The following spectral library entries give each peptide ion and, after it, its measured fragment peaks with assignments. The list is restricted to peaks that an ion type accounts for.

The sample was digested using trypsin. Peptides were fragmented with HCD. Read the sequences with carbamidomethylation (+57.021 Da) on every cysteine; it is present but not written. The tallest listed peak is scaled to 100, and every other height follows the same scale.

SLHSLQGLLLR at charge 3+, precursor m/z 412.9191
86.097 100 imm(L/I)
101.071 10 imm(Q)
110.071 30 imm(H)
112.087 3 imm(R-NH3)
143.118 7 int. GL-CO
158.092 7 y(1)-NH3
171.113 6 int. GL
173.128 7 a(2)
175.119 30 y(1)
183.112 3 b(2)-H2O
199.180 6 int. LL-CO
201.124 4 b(2)
207.087 3 int. HS-H2O
225.098 6 int. HS
227.175 3 int. LL
242.149 8 int. LQ
251.150 2 int. LH
271.176 10 y(2)-NH3
284.197 2 int. GLL
288.203 14 y(2)
299.172 3 int. LQG
320.171 5 b(3)-H2O
338.182 10 b(3)
384.261 2 y(3)-NH3
401.287 20 y(3)
407.204 5 b(4)-H2O
425.213 5 b(4)
514.372 3 y(4)
520.291 3 b(5)-H2O
571.392 10 y(5)
682.419 2 y(6)-NH3
Estimated probability: 0.99

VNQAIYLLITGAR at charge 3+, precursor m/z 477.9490
101.071 14 imm(Q)
112.087 9 imm(R-NH3)
136.075 76 imm(Y)
158.092 32 y(1)-NH3
159.076 12 int. TG
172.107 13 int. QA-CO
175.118 100 y(1)
185.128 8 int. AI
187.144 8 int. IT-CO
199.180 16 int. LL-CO
200.102 7 int. QA
214.118 10 b(2)
215.138 7 int. IT
227.175 10 int. LL
229.131 14 y(2)-NH3
243.109 23 int. NQ
246.156 13 y(2)
249.159 7 int. IY-CO
277.154 14 int. IY
286.148 13 y(3)-NH3
303.175 31 y(3)
314.145 20 int. NQA
342.176 9 b(3)
348.190 12 int. AIY
387.197 14 y(4)-NH3
396.188 7 b(4)-NH3
404.223 83 y(4)
413.215 17 b(4)
427.228 9 int. NQAI
517.307 59 y(5)
526.297 10 b(5)
630.389 27 y(6)
Estimated probability: 0.99